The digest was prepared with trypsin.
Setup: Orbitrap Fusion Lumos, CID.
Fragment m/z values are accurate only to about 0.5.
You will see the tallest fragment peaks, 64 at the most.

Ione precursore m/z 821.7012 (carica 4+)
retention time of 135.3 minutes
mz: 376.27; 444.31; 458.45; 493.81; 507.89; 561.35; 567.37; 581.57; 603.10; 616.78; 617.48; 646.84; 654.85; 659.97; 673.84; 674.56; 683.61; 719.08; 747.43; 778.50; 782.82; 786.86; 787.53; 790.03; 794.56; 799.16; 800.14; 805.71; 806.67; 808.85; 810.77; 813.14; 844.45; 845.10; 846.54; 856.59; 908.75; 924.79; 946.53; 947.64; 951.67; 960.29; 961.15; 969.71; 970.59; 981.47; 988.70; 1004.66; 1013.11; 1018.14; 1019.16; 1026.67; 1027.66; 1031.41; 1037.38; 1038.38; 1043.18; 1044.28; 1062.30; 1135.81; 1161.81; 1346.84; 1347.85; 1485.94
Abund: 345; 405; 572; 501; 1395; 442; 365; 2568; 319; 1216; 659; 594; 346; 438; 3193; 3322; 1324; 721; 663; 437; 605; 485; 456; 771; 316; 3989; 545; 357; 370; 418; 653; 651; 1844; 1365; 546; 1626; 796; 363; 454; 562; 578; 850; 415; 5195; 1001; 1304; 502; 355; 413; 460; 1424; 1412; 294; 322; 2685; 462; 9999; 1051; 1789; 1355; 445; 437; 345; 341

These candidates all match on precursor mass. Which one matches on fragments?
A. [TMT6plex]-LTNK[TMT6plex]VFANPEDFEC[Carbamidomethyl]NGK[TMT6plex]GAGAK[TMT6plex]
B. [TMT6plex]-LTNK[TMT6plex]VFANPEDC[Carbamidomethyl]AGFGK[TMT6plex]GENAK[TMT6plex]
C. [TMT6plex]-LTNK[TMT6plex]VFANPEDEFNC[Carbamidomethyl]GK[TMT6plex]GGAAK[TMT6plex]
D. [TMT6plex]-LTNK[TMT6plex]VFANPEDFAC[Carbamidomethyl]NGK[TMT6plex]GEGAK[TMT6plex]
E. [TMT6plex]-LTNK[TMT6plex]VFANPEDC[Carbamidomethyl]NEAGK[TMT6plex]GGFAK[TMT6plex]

B = [TMT6plex]-LTNK[TMT6plex]VFANPEDC[Carbamidomethyl]AGFGK[TMT6plex]GENAK[TMT6plex].

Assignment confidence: 0.99
Fragment ions: 376.27 -> y1, 444.31 -> b2, 458.45 -> b4(2+), 507.89 -> b5(2+), 561.35 -> y3, 581.57 -> b6(2+) or y7(2+), 616.78 -> b7(2+), 654.85 -> y8(2+), 673.84 -> b8(2+), 683.61 -> y9(2+), 719.08 -> y10(2+), 747.43 -> y5, 799.16 -> y11(2+), 844.45 -> b11(2+), 856.59 -> y12(2+), 924.79 -> b12(2+), 960.29 -> b13(2+), 969.71 -> y14(2+), 981.47 -> y21(3+), 988.70 -> b14(2+), 1026.67 -> y15(2+), 1062.30 -> b15(2+) or y16(2+), 1135.81 -> y17(2+), 1346.84 -> b8